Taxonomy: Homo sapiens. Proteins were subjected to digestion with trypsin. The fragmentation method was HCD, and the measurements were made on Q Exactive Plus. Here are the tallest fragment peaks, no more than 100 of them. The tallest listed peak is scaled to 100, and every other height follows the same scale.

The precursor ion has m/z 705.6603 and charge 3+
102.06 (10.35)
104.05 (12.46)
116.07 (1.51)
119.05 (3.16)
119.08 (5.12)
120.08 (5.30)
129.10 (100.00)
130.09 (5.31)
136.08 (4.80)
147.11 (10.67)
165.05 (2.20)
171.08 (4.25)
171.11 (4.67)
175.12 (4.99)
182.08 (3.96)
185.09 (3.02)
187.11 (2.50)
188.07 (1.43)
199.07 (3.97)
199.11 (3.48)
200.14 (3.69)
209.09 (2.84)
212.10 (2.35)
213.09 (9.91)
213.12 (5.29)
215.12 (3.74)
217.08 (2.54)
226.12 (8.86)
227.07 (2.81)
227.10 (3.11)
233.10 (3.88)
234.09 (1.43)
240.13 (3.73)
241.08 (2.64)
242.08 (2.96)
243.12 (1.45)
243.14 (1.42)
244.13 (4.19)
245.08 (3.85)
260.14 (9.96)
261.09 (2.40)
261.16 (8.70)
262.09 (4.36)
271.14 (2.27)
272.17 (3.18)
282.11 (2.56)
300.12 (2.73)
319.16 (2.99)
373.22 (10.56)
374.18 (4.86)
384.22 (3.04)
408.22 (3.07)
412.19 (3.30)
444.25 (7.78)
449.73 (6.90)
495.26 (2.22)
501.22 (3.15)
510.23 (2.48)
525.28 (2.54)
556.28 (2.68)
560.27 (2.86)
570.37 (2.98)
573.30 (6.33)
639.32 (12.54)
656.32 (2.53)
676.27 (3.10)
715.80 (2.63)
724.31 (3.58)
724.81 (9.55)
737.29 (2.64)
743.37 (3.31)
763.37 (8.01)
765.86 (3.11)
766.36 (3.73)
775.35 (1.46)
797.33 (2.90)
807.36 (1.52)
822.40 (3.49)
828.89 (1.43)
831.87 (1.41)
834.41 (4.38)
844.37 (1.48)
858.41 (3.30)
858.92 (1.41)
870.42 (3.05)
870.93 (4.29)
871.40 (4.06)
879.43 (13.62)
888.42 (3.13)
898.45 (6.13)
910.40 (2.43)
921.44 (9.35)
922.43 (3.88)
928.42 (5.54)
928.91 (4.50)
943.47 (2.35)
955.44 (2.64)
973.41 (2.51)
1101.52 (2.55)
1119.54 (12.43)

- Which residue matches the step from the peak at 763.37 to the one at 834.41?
  For a gap of 71.04, the match is alanine (A), with residue mass 71.04.

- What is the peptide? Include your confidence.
  MKNIGRDT(+79.97)PTSAGPNSFNK (almost certain, 99%)

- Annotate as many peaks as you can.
  104.05 is immonium M; 120.08 is immonium F; 129.10 is y1-H2O; 130.09 is y1-NH3; 147.11 is y1; 226.12 is int(AGP); 243.12 is b2-NH3; 243.14 is y2-H2O; 244.13 is y2-NH3; 260.14 is b2; 261.16 is y2; 374.18 is b3; 408.22 is y3; 449.73 is b8-H3PO4^2; 495.26 is y4; 560.27 is y11^2; 656.32 is b13-H3PO4^2; 763.37 is y7; 765.86 is y15-H3PO4^2; 766.36 is y15-H3PO4^2 iso1; 822.40 is y16-H3PO4^2; 834.41 is y8; 871.40 is y16^2; 879.43 is y17-H3PO4^2; 898.45 is b8-H3PO4; 921.44 is y9; 928.42 is y17^2; 943.47 is y18-H3PO4^2; 1101.52 is y11-H2O; 1119.54 is y11

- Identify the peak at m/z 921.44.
  Ion: y9. m/z: 921.44. Corresponds to the last 9 residues (SAGPNSFNK), charge 1+.

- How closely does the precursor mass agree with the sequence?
  The calculated m/z equals 705.6611; accordingly, the error equals -1.2 ppm.

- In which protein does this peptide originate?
  PEST proteolytic signal-containing nuclear protein (PCNP, Q8WW12), residues 132 to 150.